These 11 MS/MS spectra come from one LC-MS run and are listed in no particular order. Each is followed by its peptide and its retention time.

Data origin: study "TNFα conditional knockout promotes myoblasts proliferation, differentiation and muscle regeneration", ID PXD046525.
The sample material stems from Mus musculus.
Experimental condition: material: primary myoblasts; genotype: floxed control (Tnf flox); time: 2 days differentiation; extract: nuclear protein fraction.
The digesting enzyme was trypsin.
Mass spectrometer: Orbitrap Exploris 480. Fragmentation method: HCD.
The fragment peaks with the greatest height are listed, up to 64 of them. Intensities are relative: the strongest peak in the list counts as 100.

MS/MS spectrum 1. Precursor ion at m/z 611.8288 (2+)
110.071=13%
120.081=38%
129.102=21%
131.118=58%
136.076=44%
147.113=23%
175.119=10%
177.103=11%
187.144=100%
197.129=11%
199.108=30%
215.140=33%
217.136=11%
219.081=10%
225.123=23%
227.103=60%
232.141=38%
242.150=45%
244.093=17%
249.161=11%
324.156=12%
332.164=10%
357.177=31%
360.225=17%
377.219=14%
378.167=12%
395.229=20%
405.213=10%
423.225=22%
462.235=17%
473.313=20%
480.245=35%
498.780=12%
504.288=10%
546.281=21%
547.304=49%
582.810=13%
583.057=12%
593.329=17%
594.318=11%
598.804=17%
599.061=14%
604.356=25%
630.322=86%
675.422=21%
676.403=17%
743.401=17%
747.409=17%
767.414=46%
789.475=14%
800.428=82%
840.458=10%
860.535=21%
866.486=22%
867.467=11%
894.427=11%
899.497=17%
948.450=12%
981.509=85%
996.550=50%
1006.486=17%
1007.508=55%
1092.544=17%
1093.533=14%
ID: LQDVYMLNVK (confident, 99%)
Fragment assignments: y(1)-H2O at 129.102, immonium Y at 136.076, y(1) at 147.113, b(2)-NH3 at 225.123, b(2) at 242.150, b(3) at 357.177, y(3) at 360.225, internal-DVY at 378.167, y(4) at 473.313, y(9)-H2O^2 at 546.281, y(5) at 604.356, y(6) at 767.414, y(7) at 866.486, y(8) at 981.509, y(9)-NH3 at 1092.544
Eluted at 53.6 min

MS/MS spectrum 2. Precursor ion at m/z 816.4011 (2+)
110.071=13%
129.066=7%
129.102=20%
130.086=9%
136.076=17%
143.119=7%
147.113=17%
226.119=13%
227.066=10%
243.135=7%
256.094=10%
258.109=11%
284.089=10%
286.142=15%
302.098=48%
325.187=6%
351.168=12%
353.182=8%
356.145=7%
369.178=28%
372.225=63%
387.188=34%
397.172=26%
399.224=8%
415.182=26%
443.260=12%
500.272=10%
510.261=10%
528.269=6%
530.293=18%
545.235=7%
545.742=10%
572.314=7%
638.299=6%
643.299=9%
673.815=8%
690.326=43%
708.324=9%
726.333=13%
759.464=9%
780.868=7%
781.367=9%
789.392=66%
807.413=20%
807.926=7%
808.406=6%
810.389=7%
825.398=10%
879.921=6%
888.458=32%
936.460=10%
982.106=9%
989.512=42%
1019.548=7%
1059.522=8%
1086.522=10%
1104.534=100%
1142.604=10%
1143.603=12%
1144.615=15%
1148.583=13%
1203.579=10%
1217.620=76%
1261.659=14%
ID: EDGLLDTVVC(+57.02)SAPQK (confident, 99%)
Fragment assignments: y(1)-H2O at 129.102, y(1)-NH3 at 130.086, y(1) at 147.113, internal-PQ at 226.119, b(2)-H2O at 227.066, b(3)-H2O at 284.089, internal-DGL at 286.142, b(3) at 302.098, y(3) at 372.225, a(4) at 387.188, b(4)-H2O at 397.172, internal-DGLL at 399.224, b(4) at 415.182, y(4) at 443.260, a(5) at 500.272, b(5)-H2O at 510.261, b(5) at 528.269, y(5) at 530.293, b(6) at 643.299, y(6) at 690.326, b(7)-H2O at 726.333, y(7) at 789.392, b(8)-H2O at 825.398, y(8) at 888.458, y(9) at 989.512, y(10)-H2O at 1086.522, y(10) at 1104.534, y(11) at 1217.620
Eluted at 56.1 min

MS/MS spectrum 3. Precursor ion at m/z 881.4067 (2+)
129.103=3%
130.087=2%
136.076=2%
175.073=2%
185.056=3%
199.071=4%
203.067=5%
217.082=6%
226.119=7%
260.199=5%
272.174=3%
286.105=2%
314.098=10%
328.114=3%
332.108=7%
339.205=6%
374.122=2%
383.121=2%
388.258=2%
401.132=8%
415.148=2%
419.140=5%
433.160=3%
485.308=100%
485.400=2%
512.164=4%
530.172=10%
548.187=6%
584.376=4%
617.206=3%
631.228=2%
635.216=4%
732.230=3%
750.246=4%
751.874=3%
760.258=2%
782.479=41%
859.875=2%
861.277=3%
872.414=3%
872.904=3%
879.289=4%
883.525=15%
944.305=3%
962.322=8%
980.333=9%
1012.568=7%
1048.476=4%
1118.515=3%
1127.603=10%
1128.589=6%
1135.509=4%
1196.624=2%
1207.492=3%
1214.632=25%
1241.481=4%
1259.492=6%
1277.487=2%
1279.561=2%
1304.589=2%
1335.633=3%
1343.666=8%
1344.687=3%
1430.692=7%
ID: DSESESDETPTVPQLK (confident, 99%)
Fragment assignments: y(1)-H2O at 129.103, y(1)-NH3 at 130.087, a(2) at 175.073, b(2)-H2O at 185.056, internal-SE-H2O at 199.071, b(2) at 203.067, internal-SE at 217.082, internal-PQ at 226.119, y(2) at 260.199, b(3)-H2O at 314.098, b(3) at 332.108, internal-PQL at 339.205, y(3) at 388.258, b(4)-H2O at 401.132, b(4) at 419.140, internal-SESE at 433.160, y(4) at 485.308, b(5)-H2O at 530.172, b(5) at 548.187, y(5) at 584.376, b(6)-H2O at 617.206, b(6) at 635.216, b(7)-H2O at 732.230, b(7) at 750.246, y(7) at 782.479, b(8)-H2O at 861.277, prec-H2O^2 at 872.414, prec-NH3^2 at 872.904, b(8) at 879.289, y(8) at 883.525, b(9)-H2O at 962.322, b(9) at 980.333, y(9) at 1012.568, y(10) at 1127.603, y(11)-H2O at 1196.624, y(11) at 1214.632, b(12)-H2O at 1259.492, b(12) at 1277.487, y(12) at 1343.666, y(13) at 1430.692
Eluted at 38.6 min

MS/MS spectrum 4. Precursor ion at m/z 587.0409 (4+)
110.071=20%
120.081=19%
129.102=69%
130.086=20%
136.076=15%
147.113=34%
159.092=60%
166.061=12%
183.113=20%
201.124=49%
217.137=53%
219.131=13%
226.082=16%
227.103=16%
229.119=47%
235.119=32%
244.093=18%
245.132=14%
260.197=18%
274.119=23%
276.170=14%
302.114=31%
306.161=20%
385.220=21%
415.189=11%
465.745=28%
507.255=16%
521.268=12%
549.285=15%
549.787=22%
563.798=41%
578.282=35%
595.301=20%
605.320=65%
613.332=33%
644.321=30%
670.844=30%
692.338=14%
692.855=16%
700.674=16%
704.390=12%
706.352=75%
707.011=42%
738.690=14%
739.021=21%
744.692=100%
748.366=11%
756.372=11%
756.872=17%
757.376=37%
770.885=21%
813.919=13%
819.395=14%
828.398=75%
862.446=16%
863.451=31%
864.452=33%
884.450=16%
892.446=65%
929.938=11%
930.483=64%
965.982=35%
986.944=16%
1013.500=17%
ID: IDWFKDEADVLEDDRTHIK (confident, 99%)
Fragment assignments: immonium H at 110.071, immonium F at 120.081, y(1)-H2O at 129.102, y(1)-NH3 at 130.086, y(1) at 147.113, immonium W at 159.092, a(2) at 201.124, b(2) at 229.119, y(2) at 260.197, internal-DW-CO at 274.119, internal-FK at 276.170, internal-DW at 302.114, y(6)^2 at 385.220, y(8)^2 at 507.255, y(9)^2 at 563.798, y(15)^3 at 595.301, y(10)^2 at 613.332, y(16)^3 at 644.321, y(11)^2 at 670.844, y(18)^3 at 744.692, y(13)^2 at 770.885, y(14)-H2O^2 at 819.395, y(14)^2 at 828.398, y(15)^2 at 892.446, y(16)^2 at 965.982, y(8) at 1013.500
Eluted at 60.3 min

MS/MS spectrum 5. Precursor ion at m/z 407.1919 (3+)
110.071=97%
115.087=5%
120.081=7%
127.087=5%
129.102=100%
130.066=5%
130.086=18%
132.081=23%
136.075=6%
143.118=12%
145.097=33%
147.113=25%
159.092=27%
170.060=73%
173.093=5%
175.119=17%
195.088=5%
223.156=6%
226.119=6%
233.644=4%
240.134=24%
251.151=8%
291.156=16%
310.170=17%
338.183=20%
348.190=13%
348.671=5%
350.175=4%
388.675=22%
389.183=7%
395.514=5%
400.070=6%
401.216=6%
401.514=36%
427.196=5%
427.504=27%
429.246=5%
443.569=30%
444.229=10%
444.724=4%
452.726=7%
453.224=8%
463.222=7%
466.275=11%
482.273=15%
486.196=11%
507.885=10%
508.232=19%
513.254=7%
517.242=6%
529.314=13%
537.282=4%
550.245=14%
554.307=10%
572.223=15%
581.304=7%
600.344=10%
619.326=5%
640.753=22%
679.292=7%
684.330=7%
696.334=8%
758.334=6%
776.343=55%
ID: WEKPESDGGSK (confident, 99%)
Fragment assignments: y(1)-H2O at 129.102, y(1)-NH3 at 130.086, y(1) at 147.113, immonium W at 159.092, y(4) at 348.190, y(8)^2 at 388.675, prec-NH3^3 at 401.514, b(3)-NH3 at 427.196, b(3) at 444.229, y(9)^2 at 452.726, y(5) at 463.222, y(10)-H2O^2 at 508.232, y(10)^2 at 517.242, y(6) at 550.245, y(7) at 679.292, y(8)-H2O at 758.334, y(8) at 776.343
Eluted at 8.2 min

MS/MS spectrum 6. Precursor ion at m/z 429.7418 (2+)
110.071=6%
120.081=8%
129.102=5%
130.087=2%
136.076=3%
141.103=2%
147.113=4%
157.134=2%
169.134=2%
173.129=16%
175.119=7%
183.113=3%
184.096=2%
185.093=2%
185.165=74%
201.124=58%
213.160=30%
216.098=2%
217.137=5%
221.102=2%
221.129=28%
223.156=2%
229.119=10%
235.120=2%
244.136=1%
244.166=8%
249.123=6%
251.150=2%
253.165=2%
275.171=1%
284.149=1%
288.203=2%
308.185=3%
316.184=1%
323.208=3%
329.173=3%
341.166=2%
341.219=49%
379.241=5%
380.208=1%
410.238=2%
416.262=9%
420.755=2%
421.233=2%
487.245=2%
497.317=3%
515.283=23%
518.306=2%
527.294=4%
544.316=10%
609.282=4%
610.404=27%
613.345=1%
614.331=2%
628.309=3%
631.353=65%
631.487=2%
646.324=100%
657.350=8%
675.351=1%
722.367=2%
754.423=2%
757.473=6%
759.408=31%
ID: VLMSSPPK (confident, 99%)
Fragment assignments: y(1)-H2O at 129.102, y(1)-NH3 at 130.087, y(1) at 147.113, internal-SP at 185.093, a(2) at 185.165, b(2) at 213.160, y(2) at 244.166, y(3)-H2O at 323.208, y(3) at 341.219, y(7)^2 at 380.208, y(4)-H2O at 410.238, prec-NH3^2 at 421.233, y(5) at 515.283, y(6)-H2O at 628.309, y(6) at 646.324, y(7) at 759.408
Looks chimeric with: TFLRPPK [z=2] - b(2) at 249.123, y(4) at 497.317, b(4) at 518.306, y(5) at 610.404, y(6) at 757.473
Eluted at 17.7 min

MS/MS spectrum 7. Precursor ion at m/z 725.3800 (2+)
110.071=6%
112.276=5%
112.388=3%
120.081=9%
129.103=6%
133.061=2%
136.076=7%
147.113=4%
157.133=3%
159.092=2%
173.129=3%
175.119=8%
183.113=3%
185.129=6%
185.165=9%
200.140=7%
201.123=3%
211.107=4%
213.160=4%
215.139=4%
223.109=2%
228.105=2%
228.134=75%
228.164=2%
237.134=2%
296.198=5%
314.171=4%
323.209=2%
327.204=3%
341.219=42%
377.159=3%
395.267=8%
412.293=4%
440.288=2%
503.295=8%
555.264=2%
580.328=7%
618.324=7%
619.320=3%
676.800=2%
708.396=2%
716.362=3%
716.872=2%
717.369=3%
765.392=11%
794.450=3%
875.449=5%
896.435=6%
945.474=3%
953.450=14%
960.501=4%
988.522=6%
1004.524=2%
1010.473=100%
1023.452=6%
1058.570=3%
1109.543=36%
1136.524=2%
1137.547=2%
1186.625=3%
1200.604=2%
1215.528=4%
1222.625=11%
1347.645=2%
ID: LNLVGGMFDTVQR (confident, 99%)
Fragment assignments: immonium F at 120.081, internal-TV-CO at 173.129, y(1) at 175.119, internal-TV-H2O at 183.113, internal-LV-CO at 185.165, a(2) at 200.140, internal-TV at 201.123, b(2)-NH3 at 211.107, internal-LV at 213.160, b(2) at 228.134, b(3)-H2O at 323.209, internal-NLV at 327.204, b(3) at 341.219, a(4) at 412.293, b(4) at 440.288, y(4) at 503.295, y(5) at 618.324, prec-NH3^2 at 716.872, prec-NH3^2 13C at 717.369, y(6) at 765.392, y(7) at 896.435, y(8) at 953.450, y(9) at 1010.473, y(10) at 1109.543, y(11) at 1222.625
Eluted at 73.3 min

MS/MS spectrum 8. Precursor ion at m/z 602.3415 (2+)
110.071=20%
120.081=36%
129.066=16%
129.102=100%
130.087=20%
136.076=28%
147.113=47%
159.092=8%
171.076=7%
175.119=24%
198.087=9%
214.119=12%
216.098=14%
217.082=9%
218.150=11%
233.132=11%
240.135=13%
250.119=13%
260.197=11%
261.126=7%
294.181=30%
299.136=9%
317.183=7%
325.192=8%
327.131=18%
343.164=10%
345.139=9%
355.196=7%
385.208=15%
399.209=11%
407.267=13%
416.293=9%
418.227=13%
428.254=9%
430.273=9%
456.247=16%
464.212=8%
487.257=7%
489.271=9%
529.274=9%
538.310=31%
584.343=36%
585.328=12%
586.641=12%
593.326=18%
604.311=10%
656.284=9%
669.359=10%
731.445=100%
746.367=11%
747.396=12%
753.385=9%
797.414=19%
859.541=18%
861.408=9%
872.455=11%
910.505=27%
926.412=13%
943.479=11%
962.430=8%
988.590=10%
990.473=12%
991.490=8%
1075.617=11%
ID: GASEKPVQLFK (confident, 99%)
Fragment assignments: immonium F at 120.081, b(2) at 129.066, y(1)-H2O at 129.102, y(1)-NH3 at 130.087, y(1) at 147.113, b(3)-H2O at 198.087, b(3) at 216.098, internal-SE at 217.082, y(2) at 294.181, b(4)-H2O at 327.131, b(4) at 345.139, internal-EKP at 355.196, b(8)^2 at 399.209, y(3) at 407.267, y(7)^2 at 430.273, y(9)^2 at 538.310, b(7) at 669.359, y(6) at 731.445, b(8) at 797.414, y(7) at 859.541, b(9) at 910.505, y(8) at 988.590, y(9) at 1075.617
Eluted at 26.6 min

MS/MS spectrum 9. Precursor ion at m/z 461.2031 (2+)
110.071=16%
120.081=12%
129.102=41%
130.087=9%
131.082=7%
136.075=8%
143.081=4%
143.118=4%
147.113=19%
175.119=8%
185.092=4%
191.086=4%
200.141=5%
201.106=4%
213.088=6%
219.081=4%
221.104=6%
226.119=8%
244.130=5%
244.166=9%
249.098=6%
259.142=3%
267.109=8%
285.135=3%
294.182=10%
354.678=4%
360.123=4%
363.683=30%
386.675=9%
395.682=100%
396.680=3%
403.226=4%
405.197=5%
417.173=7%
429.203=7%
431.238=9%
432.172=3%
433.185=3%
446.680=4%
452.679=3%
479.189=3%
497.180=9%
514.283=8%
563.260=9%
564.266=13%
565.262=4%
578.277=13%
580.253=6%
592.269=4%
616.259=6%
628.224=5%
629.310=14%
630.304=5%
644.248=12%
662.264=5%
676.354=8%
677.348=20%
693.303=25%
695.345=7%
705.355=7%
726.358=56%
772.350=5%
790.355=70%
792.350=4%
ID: MPDM(+15.99)HFK (confident, 99%)
Fragment assignments: immonium H at 110.071, immonium F at 120.081, y(1)-H2O at 129.102, y(1)-NH3 at 130.087, y(1) at 147.113, internal-PD-CO at 185.092, a(2) at 201.106, internal-PD at 213.088, internal-HF at 285.135, y(2) at 294.182, internal-PDM(+15.99) at 360.123, y(6)-CH4SO^2 at 363.683, y(6)-H2O^2 at 386.675, y(6)^2 at 395.682, prec-CH4SO^2 at 429.203, y(3) at 431.238, internal-M(+15.99)HF at 432.172, internal-PDM(+15.99)H at 497.180, y(4) at 578.277, b(5) at 628.224, internal-PDM(+15.99)HF at 644.248, y(5) at 693.303, y(6)-CH4SO at 726.358, y(6)-H2O at 772.350, y(6) at 790.355
Eluted at 10.9 min

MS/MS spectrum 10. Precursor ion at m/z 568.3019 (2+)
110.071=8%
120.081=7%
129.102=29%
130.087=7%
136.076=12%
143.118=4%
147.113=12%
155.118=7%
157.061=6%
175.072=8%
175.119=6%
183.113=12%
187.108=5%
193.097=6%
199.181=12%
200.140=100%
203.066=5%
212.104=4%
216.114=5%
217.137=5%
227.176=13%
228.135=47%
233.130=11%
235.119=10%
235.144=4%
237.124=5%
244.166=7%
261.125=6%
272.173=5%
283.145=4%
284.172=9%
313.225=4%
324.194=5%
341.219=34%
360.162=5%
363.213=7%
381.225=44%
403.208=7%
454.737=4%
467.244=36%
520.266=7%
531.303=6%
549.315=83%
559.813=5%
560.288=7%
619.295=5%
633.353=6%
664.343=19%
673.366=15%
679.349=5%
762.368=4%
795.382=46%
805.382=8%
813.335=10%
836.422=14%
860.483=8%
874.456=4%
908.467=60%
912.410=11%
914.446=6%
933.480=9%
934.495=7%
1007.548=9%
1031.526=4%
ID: NLLMDPAPHK (confident, 99%)
Fragment assignments: immonium H at 110.071, y(1)-H2O at 129.102, y(1)-NH3 at 130.087, y(1) at 147.113, internal-LL-CO at 199.181, a(2) at 200.140, internal-LL at 227.176, b(2) at 228.135, internal-PH at 235.119, y(2) at 284.172, a(3) at 313.225, b(3)-NH3 at 324.194, b(3) at 341.219, y(3)-H2O at 363.213, y(3) at 381.225, internal-PAPH at 403.208, y(8)^2 at 454.737, y(5) at 549.315, y(6) at 664.343, y(7) at 795.382, y(8) at 908.467
Eluted at 28.4 min

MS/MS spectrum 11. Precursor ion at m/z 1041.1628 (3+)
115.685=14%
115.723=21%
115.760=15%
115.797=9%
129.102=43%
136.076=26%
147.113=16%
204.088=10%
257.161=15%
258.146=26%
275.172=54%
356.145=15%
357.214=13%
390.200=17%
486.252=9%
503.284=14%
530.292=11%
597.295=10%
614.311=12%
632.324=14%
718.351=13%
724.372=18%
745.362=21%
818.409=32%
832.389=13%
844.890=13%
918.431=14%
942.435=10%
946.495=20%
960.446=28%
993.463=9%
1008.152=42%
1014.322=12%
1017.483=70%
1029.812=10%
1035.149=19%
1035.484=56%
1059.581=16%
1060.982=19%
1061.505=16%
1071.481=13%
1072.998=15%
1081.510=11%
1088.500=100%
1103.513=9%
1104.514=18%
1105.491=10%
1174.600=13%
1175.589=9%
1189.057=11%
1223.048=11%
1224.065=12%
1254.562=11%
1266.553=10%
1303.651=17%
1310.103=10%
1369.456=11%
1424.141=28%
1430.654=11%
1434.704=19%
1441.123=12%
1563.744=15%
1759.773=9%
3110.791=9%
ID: KLDEQMSQQPTGSQEMEDLKWELDQK (probable, 90%)
Fragment assignments: y(1)-H2O at 129.102, y(1) at 147.113, y(2)-H2O at 257.161, y(2)-NH3 at 258.146, y(2) at 275.172, b(3) at 357.214, y(3) at 390.200, b(4) at 486.252, y(4) at 503.284, y(8)^2 at 530.292, b(5)-NH3 at 597.295, b(5) at 614.311, y(5) at 632.324, b(6) at 745.362, y(6) at 818.409, b(7) at 832.389, y(15)^2 at 918.431, b(8)-H2O at 942.435, y(7) at 946.495, b(8) at 960.446, y(17)^2 at 1017.483, prec-H2O^3 at 1035.149, prec-NH3^3 at 1035.484, y(8) at 1059.581, b(9)-NH3 at 1071.481, y(18)-NH3^2 at 1072.998, y(18)^2 at 1081.510, b(9) at 1088.500, y(9) at 1174.600, y(20)^2 at 1189.057, y(21)^2 at 1254.562, y(10) at 1303.651, b(22)^2 at 1310.103, b(24)^2 at 1424.141, b(13) at 1430.654, y(11) at 1434.704, y(12) at 1563.744
Eluted at 54.4 min